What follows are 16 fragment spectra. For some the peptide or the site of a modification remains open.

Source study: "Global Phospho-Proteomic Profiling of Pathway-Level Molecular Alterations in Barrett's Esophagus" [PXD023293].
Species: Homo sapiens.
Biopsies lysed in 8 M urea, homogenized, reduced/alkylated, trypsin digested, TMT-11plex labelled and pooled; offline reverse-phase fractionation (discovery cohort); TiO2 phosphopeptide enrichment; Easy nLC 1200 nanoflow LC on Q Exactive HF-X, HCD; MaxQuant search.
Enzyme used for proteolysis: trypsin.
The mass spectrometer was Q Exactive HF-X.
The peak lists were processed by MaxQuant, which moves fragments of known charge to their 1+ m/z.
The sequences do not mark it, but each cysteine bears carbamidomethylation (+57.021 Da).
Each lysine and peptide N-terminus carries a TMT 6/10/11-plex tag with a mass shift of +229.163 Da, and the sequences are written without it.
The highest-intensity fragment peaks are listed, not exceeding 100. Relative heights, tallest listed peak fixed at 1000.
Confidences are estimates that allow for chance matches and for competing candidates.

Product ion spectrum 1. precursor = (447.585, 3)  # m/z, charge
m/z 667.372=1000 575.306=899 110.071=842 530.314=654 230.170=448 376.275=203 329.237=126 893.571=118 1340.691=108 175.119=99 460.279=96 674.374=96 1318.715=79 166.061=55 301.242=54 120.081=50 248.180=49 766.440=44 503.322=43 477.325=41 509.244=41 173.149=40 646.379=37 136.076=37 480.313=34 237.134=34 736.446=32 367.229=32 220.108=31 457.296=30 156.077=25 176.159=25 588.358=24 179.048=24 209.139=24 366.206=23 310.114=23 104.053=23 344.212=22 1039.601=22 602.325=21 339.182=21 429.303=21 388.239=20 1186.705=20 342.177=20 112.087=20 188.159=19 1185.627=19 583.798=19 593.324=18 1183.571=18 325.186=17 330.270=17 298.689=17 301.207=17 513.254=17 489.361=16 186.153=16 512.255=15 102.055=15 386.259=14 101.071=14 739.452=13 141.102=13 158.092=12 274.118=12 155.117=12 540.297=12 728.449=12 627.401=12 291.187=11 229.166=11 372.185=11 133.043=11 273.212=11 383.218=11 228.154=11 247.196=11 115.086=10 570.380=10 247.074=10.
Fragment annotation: no assignments
Matches: unidentified

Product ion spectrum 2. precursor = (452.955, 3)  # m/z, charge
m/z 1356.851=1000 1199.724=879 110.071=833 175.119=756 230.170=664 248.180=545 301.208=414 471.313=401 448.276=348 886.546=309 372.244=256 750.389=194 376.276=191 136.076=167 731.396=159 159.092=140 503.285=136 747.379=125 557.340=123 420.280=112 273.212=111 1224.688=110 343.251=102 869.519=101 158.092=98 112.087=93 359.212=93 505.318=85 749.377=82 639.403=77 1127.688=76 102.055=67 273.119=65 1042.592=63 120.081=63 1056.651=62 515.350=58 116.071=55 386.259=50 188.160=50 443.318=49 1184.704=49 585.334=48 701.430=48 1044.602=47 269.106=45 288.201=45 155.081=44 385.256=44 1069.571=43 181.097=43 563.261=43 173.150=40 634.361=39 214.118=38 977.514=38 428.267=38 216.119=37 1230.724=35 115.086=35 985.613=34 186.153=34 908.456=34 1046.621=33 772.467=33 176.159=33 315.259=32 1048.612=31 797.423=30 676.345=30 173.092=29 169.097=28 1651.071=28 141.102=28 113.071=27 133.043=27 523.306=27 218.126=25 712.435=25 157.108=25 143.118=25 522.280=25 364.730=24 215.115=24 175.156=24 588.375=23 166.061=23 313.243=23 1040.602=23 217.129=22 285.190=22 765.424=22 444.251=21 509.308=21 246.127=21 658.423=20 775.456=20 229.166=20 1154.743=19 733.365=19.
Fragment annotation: 175.119 -> y(1), 886.546 -> y(5), 985.613 -> y(6), 1056.651 -> y(7), 301.208 -> b(1), 372.244 -> b(2), 471.313 -> b(3), 639.403 -> b(5), 157.108 -> y(1)-18, 158.092 -> y(1)-17, 515.350 -> y(2)-17, 701.430 -> y(3)-17, 772.467 -> y(4)-17, 869.519 -> y(5)-17, 273.212 -> a(1), 443.318 -> a(3), 1356.851 -> prec, 712.435 -> internal-PAWK, 112.087 -> immonium R-17, 159.092 -> immonium W, 230.170 -> whole tag
Matches:
1) AAVPAWKR | 0.85
2) something unlisted | 0.15

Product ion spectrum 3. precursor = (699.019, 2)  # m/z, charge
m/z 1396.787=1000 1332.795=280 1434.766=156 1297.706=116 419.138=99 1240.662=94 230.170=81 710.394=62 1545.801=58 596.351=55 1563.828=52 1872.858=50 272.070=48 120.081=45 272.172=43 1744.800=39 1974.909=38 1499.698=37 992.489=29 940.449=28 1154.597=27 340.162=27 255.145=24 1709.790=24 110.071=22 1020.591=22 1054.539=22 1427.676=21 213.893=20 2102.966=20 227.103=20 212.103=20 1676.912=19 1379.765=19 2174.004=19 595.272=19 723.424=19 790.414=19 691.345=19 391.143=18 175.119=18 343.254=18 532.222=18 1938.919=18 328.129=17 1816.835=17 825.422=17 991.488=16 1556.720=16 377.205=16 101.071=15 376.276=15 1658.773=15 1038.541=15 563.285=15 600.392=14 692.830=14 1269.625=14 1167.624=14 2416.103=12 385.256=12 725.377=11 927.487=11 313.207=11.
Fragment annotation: no assignments
Matches: not identified

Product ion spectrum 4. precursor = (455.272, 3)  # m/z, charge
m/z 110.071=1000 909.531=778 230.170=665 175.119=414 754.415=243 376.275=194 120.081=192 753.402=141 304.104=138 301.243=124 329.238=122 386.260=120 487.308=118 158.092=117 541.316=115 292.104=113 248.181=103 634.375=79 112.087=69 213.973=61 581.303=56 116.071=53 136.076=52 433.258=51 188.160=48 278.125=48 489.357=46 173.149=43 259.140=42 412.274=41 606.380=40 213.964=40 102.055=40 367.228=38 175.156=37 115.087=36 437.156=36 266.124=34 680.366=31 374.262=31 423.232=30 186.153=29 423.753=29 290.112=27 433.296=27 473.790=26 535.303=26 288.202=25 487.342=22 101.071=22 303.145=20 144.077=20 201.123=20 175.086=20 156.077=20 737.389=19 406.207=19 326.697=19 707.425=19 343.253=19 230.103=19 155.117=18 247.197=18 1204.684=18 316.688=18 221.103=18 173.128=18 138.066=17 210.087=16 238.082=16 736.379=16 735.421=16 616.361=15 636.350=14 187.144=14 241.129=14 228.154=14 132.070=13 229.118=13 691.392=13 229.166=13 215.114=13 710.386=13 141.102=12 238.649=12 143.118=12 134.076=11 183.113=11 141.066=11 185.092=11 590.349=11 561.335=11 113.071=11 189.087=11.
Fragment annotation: no assignments
Matches: unknown

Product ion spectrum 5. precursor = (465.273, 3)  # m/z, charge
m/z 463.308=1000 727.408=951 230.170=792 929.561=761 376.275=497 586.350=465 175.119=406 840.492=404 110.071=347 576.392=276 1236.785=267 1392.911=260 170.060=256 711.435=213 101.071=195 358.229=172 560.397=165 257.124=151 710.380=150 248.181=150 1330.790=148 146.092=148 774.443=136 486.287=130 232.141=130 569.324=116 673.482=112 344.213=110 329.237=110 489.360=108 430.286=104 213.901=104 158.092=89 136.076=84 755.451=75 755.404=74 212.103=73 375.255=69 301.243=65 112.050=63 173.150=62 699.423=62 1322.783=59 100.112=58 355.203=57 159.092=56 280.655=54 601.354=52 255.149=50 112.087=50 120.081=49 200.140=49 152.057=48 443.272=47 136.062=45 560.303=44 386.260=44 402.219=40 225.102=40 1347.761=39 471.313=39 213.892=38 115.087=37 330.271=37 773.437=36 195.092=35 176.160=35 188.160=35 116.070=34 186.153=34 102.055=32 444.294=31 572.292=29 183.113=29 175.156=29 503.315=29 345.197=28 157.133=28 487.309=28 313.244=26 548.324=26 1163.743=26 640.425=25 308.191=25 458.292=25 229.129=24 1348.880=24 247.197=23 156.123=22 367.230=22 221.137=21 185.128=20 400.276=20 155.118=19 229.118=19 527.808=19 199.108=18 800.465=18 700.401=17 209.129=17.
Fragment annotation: no assignments
Matches: no confident match

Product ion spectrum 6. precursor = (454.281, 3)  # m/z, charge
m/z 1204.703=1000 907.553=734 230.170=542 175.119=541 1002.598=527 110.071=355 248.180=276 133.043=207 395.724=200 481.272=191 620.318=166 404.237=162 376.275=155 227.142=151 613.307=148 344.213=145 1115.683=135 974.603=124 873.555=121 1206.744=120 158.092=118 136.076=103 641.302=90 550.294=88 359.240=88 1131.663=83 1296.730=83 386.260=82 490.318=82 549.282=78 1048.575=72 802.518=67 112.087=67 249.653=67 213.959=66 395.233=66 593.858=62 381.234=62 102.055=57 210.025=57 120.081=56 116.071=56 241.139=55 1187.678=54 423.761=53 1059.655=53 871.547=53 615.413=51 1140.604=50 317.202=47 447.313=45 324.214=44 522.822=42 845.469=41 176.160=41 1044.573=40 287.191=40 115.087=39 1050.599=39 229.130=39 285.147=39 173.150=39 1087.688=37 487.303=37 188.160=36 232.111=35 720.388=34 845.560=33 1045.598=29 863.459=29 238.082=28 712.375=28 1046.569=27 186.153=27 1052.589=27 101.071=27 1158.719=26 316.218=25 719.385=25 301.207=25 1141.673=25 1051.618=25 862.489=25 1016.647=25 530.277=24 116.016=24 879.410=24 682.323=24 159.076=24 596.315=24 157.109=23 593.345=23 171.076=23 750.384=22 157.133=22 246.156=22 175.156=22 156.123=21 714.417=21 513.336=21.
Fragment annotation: 175.119 -> y(1), 246.156 -> y(2), 359.240 -> y(3), 487.303 -> y(7)^2, 522.822 -> y(8)^2, 317.202 -> b(1), 802.518 -> b(4), 873.555 -> b(5), 1002.598 -> b(6), 1115.683 -> b(7), 593.858 -> b(8)^2, 157.109 -> y(1)-18, 158.092 -> y(1)-17, 229.130 -> y(2)-17, 845.560 -> a(5), 974.603 -> a(6), 1087.688 -> a(7), 102.055 -> immonium E, 112.087 -> immonium R-17, 230.170 -> whole tag
Matches:
1) SAGKAEIAR | 0.90

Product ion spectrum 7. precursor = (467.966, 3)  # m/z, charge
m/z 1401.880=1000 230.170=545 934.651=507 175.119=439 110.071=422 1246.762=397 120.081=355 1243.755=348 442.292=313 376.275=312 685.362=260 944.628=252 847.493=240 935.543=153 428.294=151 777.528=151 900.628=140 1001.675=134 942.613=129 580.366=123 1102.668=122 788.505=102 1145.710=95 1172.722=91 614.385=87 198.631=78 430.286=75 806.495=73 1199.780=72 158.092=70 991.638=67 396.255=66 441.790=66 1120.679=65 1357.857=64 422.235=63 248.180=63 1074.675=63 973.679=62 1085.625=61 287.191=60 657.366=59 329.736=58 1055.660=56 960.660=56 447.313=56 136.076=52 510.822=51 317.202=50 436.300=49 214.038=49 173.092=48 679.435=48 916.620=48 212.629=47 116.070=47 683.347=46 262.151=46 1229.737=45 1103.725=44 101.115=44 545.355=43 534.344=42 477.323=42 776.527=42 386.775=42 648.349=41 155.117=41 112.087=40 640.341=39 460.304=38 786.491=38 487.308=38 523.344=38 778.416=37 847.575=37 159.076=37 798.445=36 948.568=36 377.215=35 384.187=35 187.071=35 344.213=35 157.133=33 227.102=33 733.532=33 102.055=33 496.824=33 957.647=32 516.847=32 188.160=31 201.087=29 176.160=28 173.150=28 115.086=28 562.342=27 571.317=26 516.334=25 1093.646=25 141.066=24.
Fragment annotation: 175.119 -> y(1), 317.202 -> b(1), 430.286 -> b(2), 900.628 -> b(4), 1001.675 -> b(5), 614.385 -> b(7)^2, 158.092 -> y(1)-17, 384.187 -> y(3)-17, 534.344 -> y(7)-18^2, 973.679 -> a(5), 1401.880 -> prec, 102.055 -> immonium E, 112.087 -> immonium R-17, 230.170 -> whole tag
Matches:
1) SLIKTPER | 0.60
2) something unlisted | 0.40

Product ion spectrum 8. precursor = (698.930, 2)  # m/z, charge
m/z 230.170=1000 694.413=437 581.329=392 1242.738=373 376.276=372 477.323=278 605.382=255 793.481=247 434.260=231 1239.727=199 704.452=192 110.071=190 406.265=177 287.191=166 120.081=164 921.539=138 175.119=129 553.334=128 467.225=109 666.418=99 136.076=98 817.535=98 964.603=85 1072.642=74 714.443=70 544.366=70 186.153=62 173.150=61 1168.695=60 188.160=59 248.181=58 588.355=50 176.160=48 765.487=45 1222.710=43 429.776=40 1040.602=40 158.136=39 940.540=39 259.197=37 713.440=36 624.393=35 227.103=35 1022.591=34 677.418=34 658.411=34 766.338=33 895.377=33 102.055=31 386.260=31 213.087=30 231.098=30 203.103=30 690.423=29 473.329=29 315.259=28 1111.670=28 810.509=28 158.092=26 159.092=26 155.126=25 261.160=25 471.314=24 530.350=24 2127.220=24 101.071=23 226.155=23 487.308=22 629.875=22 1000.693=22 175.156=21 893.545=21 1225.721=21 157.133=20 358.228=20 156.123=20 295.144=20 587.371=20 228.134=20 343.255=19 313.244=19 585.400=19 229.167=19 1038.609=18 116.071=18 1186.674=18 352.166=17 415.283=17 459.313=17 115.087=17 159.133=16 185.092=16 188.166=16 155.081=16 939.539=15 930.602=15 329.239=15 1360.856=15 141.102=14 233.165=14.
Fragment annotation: no assignments
Matches: unassigned

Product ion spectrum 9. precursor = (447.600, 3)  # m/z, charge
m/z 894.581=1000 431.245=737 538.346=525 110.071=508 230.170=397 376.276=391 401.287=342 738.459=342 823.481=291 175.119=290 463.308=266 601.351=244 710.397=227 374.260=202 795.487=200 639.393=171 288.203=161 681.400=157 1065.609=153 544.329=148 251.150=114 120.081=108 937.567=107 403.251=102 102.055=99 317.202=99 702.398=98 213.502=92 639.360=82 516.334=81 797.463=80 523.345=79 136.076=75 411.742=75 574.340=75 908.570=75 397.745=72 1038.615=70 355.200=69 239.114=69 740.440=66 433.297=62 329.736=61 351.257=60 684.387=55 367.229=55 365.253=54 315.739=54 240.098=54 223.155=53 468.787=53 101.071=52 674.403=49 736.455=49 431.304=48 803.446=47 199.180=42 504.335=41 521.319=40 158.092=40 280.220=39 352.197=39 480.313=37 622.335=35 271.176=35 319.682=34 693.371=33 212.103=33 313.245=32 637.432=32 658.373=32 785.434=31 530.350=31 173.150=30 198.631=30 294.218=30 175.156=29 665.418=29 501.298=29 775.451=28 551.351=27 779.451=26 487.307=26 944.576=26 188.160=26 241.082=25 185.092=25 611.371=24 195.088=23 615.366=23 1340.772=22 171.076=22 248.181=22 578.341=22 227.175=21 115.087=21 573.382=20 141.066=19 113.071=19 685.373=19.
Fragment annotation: 175.119 -> y(1), 288.203 -> y(2), 538.346 -> y(4), 639.393 -> y(5), 740.440 -> y(6), 601.351 -> b(4), 702.398 -> b(5), 803.446 -> b(6), 158.092 -> y(1)-17, 271.176 -> y(2)-17, 521.319 -> y(4)-17, 684.387 -> b(5)-18, 685.373 -> b(5)-17, 785.434 -> b(6)-18, 674.403 -> a(5), 775.451 -> a(6), 352.197 -> internal-TIH, 110.071 -> immonium H, 230.170 -> whole tag
Matches:
1) GINSTTIHLR | 0.70
2) something unlisted | 0.30

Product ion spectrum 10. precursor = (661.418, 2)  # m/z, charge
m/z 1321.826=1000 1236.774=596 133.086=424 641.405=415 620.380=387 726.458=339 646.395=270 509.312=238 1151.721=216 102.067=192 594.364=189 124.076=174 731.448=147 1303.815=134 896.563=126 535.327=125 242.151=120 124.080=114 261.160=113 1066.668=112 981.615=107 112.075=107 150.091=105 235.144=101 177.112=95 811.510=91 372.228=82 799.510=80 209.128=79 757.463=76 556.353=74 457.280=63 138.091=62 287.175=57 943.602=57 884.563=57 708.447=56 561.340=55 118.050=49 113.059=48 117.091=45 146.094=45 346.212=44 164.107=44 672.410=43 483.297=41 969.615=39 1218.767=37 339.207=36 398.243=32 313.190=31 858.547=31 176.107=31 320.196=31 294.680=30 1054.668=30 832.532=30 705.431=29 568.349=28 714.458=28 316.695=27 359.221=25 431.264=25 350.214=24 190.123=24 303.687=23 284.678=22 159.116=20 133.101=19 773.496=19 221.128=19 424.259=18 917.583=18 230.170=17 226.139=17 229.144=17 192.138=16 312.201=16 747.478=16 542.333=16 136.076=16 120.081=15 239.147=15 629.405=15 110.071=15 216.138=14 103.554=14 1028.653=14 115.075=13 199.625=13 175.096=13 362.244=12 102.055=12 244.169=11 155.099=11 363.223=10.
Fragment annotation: no assignments
Matches: unknown

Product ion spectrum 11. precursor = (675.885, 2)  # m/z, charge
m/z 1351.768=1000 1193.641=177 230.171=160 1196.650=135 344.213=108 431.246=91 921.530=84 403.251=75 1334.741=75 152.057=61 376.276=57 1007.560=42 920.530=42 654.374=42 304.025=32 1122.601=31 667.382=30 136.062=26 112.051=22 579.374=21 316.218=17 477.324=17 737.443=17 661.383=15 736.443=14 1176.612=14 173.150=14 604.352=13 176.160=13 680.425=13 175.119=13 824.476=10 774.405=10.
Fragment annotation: 376.276 -> y(1), 477.324 -> y(2), 736.443 -> y(5), 920.530 -> y(7), 1007.560 -> y(8), 344.213 -> b(1), 431.246 -> b(2), 316.218 -> a(1), 403.251 -> a(2), 230.171 -> whole tag
Matches:
1) NSPSGTTTK | 0.80
2) something unlisted | 0.20

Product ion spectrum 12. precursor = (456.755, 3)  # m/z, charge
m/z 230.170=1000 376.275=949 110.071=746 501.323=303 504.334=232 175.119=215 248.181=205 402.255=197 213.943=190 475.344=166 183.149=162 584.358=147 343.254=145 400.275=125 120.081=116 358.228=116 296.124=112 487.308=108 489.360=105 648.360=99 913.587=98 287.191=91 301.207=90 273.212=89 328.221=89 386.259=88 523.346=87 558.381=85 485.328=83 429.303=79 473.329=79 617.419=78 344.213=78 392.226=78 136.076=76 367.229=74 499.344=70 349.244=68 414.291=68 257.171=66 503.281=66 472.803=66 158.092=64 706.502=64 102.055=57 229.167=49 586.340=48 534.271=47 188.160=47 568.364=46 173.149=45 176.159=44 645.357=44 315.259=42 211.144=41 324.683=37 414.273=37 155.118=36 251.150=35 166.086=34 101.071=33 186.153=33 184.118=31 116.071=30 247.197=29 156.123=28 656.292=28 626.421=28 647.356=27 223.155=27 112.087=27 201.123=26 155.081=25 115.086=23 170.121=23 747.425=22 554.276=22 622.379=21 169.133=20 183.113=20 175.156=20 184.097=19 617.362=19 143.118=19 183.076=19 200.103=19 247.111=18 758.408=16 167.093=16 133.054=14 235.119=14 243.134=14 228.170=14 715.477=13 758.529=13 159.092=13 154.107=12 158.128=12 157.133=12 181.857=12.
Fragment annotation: no assignments
Matches: unknown

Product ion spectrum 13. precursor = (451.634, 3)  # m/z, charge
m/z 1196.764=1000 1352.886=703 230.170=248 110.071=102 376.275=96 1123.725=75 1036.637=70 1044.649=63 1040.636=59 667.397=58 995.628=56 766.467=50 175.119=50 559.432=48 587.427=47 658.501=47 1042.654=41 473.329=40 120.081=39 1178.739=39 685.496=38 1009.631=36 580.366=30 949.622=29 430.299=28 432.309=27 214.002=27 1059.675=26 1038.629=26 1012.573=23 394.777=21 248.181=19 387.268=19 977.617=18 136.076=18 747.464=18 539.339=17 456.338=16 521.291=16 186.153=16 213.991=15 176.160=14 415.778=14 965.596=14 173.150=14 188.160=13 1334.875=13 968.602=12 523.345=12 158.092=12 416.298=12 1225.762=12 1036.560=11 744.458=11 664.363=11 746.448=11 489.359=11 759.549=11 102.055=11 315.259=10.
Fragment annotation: no assignments
Matches: no confident match

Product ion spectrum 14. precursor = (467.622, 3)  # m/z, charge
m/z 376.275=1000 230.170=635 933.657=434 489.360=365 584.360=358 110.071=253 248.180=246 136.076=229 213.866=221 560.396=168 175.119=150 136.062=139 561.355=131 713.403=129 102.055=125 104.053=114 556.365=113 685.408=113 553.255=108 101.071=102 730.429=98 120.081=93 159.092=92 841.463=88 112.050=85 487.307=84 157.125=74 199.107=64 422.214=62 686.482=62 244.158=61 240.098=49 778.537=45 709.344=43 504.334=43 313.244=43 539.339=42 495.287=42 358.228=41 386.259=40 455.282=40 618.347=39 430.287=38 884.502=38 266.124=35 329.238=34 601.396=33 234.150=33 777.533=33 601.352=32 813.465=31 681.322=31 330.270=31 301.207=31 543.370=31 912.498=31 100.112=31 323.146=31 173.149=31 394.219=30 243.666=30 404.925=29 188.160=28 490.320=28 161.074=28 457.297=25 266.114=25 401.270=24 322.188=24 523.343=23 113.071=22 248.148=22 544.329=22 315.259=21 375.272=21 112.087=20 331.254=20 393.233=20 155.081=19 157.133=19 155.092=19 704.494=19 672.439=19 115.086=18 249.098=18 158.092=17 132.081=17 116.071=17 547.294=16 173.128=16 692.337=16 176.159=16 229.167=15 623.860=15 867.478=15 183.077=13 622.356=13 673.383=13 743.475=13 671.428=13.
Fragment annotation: no assignments
Matches: none found

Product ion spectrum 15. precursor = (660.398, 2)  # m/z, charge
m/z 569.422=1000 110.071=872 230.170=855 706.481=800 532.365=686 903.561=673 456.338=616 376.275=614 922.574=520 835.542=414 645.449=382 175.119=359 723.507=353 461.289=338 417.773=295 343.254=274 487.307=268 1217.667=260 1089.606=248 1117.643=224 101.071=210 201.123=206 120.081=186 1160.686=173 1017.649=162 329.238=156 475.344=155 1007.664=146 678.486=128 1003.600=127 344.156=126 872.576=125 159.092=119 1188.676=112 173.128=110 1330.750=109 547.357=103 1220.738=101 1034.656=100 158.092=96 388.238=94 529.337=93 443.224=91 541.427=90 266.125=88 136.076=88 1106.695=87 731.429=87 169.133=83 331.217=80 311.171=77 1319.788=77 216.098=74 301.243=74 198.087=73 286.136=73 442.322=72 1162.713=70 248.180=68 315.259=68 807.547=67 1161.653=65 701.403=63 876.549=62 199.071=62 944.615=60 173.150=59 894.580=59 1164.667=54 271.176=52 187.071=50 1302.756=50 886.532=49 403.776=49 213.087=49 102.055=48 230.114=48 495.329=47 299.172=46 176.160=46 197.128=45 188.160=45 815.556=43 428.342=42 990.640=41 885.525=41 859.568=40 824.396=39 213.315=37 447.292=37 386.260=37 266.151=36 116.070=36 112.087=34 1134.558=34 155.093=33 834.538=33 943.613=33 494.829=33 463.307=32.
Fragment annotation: 175.119 -> y(1), 331.217 -> b(1), 701.403 -> b(5), 885.525 -> b(7), 158.092 -> y(1)-17, 1319.788 -> prec, 102.055 -> immonium E, 112.087 -> immonium R-17, 120.081 -> immonium F, 230.170 -> whole tag
Matches:
1) TVAAELAIFR | 0.30
2) something unlisted | 0.70

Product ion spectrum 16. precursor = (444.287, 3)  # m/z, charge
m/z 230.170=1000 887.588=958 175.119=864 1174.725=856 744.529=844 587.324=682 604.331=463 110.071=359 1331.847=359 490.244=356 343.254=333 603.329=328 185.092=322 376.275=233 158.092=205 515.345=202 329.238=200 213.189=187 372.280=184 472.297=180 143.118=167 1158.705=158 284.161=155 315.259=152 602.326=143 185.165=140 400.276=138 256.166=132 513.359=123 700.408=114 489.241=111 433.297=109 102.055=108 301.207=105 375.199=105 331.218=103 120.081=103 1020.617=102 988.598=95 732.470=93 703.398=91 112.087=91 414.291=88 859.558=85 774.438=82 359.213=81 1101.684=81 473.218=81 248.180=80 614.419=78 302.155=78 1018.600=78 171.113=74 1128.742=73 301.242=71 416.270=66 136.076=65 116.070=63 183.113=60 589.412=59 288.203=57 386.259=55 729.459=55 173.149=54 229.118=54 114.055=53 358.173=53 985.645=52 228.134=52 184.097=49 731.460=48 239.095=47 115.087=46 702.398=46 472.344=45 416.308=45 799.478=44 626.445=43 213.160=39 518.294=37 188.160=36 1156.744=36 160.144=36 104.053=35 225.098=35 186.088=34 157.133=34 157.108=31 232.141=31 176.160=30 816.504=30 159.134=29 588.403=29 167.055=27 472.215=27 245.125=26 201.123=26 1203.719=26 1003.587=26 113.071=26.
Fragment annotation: 376.275 -> y(1), 744.529 -> y(4), 859.558 -> y(5), 988.598 -> y(6), 343.254 -> b(1), 472.297 -> b(2), 587.324 -> b(3), 700.408 -> b(4), 614.419 -> y(3)-17, 315.259 -> a(1), 102.055 -> immonium E, 112.087 -> immonium R-17, 230.170 -> whole tag
Matches:
1) LEDLRVK | 0.65
2) something unlisted | 0.35